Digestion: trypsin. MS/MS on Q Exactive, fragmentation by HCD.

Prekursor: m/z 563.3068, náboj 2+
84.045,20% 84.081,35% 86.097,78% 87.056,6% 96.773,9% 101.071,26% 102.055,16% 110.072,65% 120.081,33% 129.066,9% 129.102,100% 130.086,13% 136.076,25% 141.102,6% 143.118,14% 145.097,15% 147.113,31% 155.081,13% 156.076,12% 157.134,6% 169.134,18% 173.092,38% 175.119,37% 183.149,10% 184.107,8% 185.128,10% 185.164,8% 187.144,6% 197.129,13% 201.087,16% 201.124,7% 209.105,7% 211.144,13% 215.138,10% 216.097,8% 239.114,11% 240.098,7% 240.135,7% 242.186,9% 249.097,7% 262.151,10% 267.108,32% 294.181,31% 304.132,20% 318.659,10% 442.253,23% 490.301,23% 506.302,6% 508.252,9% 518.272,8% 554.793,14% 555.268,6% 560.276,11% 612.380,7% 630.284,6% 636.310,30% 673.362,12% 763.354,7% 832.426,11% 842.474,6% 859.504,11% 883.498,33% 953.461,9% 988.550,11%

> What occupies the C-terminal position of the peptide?
Lysine, symbol K.

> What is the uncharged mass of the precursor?
(m/z − 1.00728) × 2 = 1124.599 Da.

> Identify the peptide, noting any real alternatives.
{"HEQLQPVFK": "99%"}

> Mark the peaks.
y1	147.113
y2	294.181
y4	490.301
y7	859.504
y8	988.550
b2	267.108
b4	508.252
b5	636.310
b5²⁺	318.659
b7	832.426
y1-H2O	129.102
y1-NH3	130.086
y7-NH3	842.474
b2-H2O	249.097
a2	239.114
p-NH3²⁺	554.793
imm E-H2O	84.045
imm K-NH3	84.081
imm L/I	86.097
imm Q	101.071
imm E	102.055
imm H	110.072
imm F	120.081

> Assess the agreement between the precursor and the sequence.
The m/z should be 563.3062 in theory, so the error is +1.1 ppm.

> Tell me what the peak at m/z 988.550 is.
What appears at m/z 988.550 is y8, namely the last 8 residues (EQLQPVFK), charge 1+.

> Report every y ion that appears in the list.
y1, y2, y4, y7 and y8.